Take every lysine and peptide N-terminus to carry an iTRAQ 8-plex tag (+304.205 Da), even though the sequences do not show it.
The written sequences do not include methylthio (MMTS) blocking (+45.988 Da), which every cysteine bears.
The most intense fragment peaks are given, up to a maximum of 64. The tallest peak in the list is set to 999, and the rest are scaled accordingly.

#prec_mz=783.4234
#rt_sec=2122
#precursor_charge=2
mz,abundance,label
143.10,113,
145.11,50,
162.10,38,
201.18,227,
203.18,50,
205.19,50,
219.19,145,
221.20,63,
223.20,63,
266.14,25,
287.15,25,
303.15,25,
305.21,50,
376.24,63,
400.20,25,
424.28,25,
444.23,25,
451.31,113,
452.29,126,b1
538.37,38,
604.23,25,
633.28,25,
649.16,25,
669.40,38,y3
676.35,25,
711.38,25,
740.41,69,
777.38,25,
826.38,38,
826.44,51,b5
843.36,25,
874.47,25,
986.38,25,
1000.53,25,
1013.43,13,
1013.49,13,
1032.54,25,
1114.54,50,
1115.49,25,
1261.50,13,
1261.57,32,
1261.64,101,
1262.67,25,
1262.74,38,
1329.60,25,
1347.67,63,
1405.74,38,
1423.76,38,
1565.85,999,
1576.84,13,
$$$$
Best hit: FTTGDAMSK 90%
Calculated mass: 1564.8381 Da
Explained intensity: 7%
Backbone bonds with an ion: 3 of 8
Protein: Coactosin-like protein (COTL1, Q14019)
Residues: 64-72
Stretches of unproven order: T2-D5, M7-K9

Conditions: The sample was obtained from Homo sapiens. The sample: strain: Calu-3; material: cells. The peptides come from proteins digested with trypsin. These spectra were measured on TripleTOF 5600.